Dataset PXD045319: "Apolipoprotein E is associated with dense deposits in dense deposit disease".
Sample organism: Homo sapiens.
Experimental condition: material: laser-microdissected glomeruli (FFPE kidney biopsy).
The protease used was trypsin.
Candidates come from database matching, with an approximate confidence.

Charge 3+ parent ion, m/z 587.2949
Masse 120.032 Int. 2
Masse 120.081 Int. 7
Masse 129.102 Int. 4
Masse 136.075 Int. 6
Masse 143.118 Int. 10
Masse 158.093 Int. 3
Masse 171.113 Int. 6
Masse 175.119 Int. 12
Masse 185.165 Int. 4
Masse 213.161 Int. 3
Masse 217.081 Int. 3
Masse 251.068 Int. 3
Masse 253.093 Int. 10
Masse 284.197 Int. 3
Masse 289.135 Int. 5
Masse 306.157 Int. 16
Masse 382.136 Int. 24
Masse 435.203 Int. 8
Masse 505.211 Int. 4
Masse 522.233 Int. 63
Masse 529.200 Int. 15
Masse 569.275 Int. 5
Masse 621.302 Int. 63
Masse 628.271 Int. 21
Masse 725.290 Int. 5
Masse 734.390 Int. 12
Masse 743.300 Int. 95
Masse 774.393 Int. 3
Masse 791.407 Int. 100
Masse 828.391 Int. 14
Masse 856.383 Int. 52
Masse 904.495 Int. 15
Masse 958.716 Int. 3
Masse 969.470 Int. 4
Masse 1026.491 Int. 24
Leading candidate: DHEFVDILGLVSEMR (99%)
Modifications: none
Calculated monoisotopic mass: 1758.8611 Da
Error: +1.0 ppm
Intensity explained: 96%
Cleavages seen: 13 of 14
Protein match: Receptor-type tyrosine-protein phosphatase O (PTPRO, Q16827)
Location: 1158-1172
Observed mass: 1758.863 Da
Stretches of unproven order: D1-H2
Fragment ions: 120.081 imm F; 143.118 int. LG-CO; 158.093 y1-NH3; 171.113 int. LG; 175.119 y1; 185.165 int. LV-CO; 213.161 int. LV; 217.081 int. SE; 253.093 b2; 284.197 int. ILG; 289.135 y2-NH3; 306.157 y2; 382.136 b3; 435.203 y3; 505.211 y4-NH3; 522.233 y4; 529.200 b4; 621.302 y5; 628.271 b5; 725.290 b6-H2O; 734.390 y6; 743.300 b6; 791.407 y7; 828.391 a7; 856.383 b7; 904.495 y8; 969.470 b8; 1026.491 b9